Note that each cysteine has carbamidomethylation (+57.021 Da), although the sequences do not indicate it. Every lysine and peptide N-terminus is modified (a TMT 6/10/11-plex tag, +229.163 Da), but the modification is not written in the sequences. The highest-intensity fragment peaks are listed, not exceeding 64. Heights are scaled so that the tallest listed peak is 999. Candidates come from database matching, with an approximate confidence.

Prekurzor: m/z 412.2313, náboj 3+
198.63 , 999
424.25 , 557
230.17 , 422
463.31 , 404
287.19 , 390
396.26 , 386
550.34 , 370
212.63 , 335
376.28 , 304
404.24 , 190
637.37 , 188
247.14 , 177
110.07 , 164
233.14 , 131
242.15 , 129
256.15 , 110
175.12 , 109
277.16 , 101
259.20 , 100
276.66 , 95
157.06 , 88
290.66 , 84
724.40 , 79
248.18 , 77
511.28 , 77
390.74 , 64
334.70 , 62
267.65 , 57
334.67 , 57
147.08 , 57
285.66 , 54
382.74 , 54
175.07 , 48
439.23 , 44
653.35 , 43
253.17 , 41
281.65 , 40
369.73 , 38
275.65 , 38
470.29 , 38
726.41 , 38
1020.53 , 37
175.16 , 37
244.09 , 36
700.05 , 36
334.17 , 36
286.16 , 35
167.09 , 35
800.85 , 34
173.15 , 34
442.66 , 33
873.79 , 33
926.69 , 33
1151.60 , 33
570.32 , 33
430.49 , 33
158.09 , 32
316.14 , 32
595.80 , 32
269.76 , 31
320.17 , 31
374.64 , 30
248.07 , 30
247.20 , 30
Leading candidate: GHSSSSSK (0.99)
Molecular formula: C45[13C]8H89N13[15N]2O18; Monoisotopic mass: 1233.6719 Da; Mass error: +0.1 ppm; Explained intensity: 58%; Bonds covered: 7 of 7; Protein's organism: Homo sapiens; Neutral mass: 1233.672 Da
Fragment assignments:
110.07: Imm-H
147.08: internal SS-CO
157.06: internal SS-H2O
175.07: internal SS
212.63: b2²⁺
230.17: cleaved tag
247.14: b3-H2O²⁺
256.15: b3²⁺
259.20: a1
287.19: b1
290.66: b4-H2O²⁺
334.17: b5-H2O²⁺
376.28: y1
396.26: a2
424.25: b2
463.31: y2
511.28: b3
550.34: y3
637.37: y4
724.40: y5

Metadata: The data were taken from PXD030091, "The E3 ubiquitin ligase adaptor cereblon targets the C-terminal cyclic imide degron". The study's record names Homo sapiens and Bos taurus. Conditions of this sample: strain: HEK293T; material: cells. Proteolytic enzyme: trypsin. Instrument: Orbitrap Fusion Lumos; fragmentation: HCD.